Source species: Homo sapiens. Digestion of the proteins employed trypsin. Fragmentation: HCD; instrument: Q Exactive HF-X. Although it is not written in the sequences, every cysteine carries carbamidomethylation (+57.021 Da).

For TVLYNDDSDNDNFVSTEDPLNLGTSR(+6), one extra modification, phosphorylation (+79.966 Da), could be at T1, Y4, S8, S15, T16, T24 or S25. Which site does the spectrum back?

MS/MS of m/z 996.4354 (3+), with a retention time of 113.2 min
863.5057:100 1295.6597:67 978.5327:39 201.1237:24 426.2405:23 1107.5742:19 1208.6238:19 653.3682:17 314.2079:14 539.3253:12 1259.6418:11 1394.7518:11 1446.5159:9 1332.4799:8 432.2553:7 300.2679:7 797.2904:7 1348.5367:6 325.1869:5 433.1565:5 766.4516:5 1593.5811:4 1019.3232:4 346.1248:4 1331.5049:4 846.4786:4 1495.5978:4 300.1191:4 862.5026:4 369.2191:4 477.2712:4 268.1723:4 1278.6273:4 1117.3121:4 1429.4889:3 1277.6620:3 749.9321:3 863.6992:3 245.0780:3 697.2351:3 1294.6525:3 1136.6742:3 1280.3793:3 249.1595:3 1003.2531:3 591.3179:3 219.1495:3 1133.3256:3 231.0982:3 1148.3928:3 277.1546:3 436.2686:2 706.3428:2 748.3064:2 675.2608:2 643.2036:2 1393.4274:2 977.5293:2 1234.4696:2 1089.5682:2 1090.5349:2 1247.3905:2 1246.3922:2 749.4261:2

Answer: S8 (TVLYNDDS(ph)DNDNFVSTEDPLNLGTSR(+6)). Fits S8, not Y4: b4 at 477.2712, b5 at 591.3179 and b6 at 706.3428. For b2 at 201.1237, b3 at 314.2079 and b4 at 477.2712, S8 gives a match and placement on T1 gives none. Checked against y12 at 1295.6597, b12 at 1446.5159 and b13 at 1593.5811: S8 fits, no fit for S15.

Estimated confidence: 99%
Fragment matches: 268.17 (y2), 369.22 (y3), 426.24 (y4), 539.33 (y5), 653.37 (y6), 766.45 (y7), 863.51 (y8), 432.26 (y8++), 978.53 (y9), 1107.57 (y10), 1208.62 (y11), 1295.66 (y12), 201.12 (b2), 314.21 (b3), 477.27 (b4), 591.32 (b5), 706.34 (b6), 1446.52 (b12), 1593.58 (b13), 749.43 (y7-NH3), 846.48 (y8-NH3), 1089.57 (y10-H2O), 1278.63 (y12-NH3), 1348.54 (b12-H3PO4), 1429.49 (b12-NH3), 1495.60 (b13-H3PO4), 231.10 (int TE), 245.08 (int ED), 249.16 (int LY-CO), 277.15 (int LY), 325.19 (int PLN), 346.12 (int TED), 433.16 (int STED)